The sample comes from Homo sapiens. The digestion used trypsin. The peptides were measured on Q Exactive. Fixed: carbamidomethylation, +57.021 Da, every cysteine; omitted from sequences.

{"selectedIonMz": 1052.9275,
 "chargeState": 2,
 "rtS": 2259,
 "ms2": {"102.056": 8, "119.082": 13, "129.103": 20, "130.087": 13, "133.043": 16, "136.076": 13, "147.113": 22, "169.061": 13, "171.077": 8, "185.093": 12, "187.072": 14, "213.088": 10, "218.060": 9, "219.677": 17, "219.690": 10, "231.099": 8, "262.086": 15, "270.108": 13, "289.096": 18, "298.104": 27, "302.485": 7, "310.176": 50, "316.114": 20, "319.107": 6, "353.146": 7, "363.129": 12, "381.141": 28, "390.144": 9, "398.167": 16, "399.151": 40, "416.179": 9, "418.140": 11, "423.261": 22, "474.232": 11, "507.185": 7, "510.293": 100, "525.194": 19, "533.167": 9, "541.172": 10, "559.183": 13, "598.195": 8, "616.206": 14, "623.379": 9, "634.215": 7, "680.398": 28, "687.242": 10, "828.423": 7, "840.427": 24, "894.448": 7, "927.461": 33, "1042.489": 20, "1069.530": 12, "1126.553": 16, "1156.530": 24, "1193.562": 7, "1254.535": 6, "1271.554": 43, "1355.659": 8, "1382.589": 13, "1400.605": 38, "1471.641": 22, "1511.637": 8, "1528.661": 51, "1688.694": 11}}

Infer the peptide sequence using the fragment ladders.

The precursor ion (m/z 1052.9275, charge 2+) has a neutral mass of 2103.840 Da.

From a start of water plus a proton (19.018), the y ions read from the C-terminal end:
y1 147.113: +128.095 = K
y2 310.176: +163.063 = Y
y3 423.261: +113.085 = L/I
y4 510.293: +87.032 = S
y5 623.379: +113.086 = L/I
y6 680.398: +57.019 = G
y7 840.427: +160.029 = C(+57.02)
y8 927.461: +87.034 = S
y9 1042.489: +115.028 = D
y10 1156.530: +114.041 = N
y11 1271.554: +115.024 = D
y12 1400.605: +129.051 = E
y13 1471.641: +71.036 = A
y14 1528.661: +57.020 = G
y15 1688.694: +160.033 = C(+57.02)
From the final y ion to the whole peptide (MH+): 416.15 = an unread stretch

Here is the b series, read from the N-terminus and starting from a proton (1.007):
b? 187.072: +186.065 = a gap consistent with W, or A + D, or E + G
b? 316.114: +129.042 = E
b? 634.215: +318.101 = an unread stretch

b 316.114 plus y 1688.694 differs from the neutral mass plus two protons by 101.05 = T

So far the sequence reads (186.065 Da)ETCGAEDNDSCGLSLYK, with masses in place of the unread parts. L stands for leucine or isoleucine, which have the same mass.

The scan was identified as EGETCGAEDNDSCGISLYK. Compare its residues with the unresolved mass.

186.065 = EG (calculated 186.064)
Total: 2103.836 Da calculated, 2103.840 Da from the precursor.

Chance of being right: 99%
Labelled peaks: y1 147.11 | y2 310.18 | y3 423.26 | y4 510.29 | y5 623.38 | y6 680.40 | y7 840.43 | y8 927.46 | y9 1042.49 | y10 1156.53 | y11 1271.55 | y12 1400.61 | y13 1471.64 | y14 1528.66 | y15 1688.69 | b2 187.07 | b3 316.11 | b6 634.22 | y1-H2O 129.10 | y1-NH3 130.09 | y11-NH3 1254.54 | y12-H2O 1382.59 | y14-NH3 1511.64 | b2-H2O 169.06 | b3-H2O 298.10 | b4-H2O 399.15 | b5-H2O 559.18 | b6-H2O 616.21 | b7-H2O 687.24 | a1 102.06 | int ET-H2O 213.09 | int CG 218.06 | int ET 231.10 | int TC 262.09 | int CGA 289.10 | int TCG 319.11 | int TCGA 390.14 | int CGAE 418.14 | imm C(cam) 133.04 | imm Y 136.08